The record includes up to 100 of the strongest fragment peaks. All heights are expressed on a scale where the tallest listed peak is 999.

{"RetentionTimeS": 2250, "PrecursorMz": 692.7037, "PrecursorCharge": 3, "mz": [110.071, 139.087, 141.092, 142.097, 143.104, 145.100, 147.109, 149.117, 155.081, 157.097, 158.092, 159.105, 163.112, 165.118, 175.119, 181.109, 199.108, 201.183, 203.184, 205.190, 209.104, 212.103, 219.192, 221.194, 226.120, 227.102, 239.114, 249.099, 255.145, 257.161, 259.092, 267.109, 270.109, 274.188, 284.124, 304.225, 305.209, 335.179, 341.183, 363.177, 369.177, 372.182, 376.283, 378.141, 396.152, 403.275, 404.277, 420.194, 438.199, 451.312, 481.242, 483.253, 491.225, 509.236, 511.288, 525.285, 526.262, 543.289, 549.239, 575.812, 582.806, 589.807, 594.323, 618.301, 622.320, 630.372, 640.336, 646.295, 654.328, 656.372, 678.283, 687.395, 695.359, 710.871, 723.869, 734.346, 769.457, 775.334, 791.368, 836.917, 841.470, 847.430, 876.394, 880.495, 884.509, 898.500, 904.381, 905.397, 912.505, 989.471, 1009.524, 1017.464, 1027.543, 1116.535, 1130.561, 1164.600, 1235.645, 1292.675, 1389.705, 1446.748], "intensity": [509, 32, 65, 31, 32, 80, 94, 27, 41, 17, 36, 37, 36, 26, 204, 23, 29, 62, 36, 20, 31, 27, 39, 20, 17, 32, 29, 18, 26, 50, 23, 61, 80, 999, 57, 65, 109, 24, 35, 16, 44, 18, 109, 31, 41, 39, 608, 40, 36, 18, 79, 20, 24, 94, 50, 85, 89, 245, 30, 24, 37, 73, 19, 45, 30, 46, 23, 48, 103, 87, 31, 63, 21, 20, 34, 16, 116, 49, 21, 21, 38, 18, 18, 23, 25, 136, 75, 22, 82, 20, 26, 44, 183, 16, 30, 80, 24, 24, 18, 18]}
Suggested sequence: [iTRAQ8plex]-VPEGPGAHEELLPGDVR
Estimated probability: 99%
Close rivals: none
Monoisotopic mass: 2075.0954 Da; Precursor error: -3.0 ppm; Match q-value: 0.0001
Ion assignments:
- 175.119: y1
- 274.188: y2
- 543.289: y5
- 656.372: y6
- 769.457: y7
- 898.500: y8
- 1027.543: y9
- 1164.600: y10
- 582.806: y10++
- 1235.645: y11
- 1292.675: y12
- 1389.705: y13
- 695.359: y13++
- 1446.748: y14
- 723.869: y14++
- 836.917: y16++
- 404.277: b1
- 630.372: b3
- 687.395: b4
- 841.470: b6
- 912.505: b7
- 525.285: b8++
- 589.807: b9++
- 654.328: b10++
- 710.871: b11++
- 158.092: y1-NH3
- 257.161: y2-NH3
- 372.182: y3-NH3
- 526.262: y5-NH3
- 880.495: y8-H2O
- 1009.524: y9-H2O
- 376.283: a1
- 884.509: a7
- 155.081: internal GP
- 181.109: internal AH-CO
- 199.108: internal PE-CO
- 209.104: internal AH
- 212.103: internal GPG
- 226.120: internal PGA
- 227.102: internal PE
- 239.114: internal HE-CO
- 249.099: internal HE-H2O
- 259.092: internal EE
- 267.109: internal HE
- 270.109: internal PGD
- 284.124: internal PEG
- 363.177: internal PGAH
- 369.177: internal PGDV
- 378.141: internal HEE-H2O
- 396.152: internal HEE
- 438.199: internal PEGPG
- 509.236: internal HEEL
- 110.071: imm. H

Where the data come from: Species of origin: Capra hircus. Experimental condition: strain: Anhui white goat; material: ovary; itraq mix: prepubertal and pubertal ovaries. Protease for the digest: trypsin. Acquisition instrument: Q Exactive HF.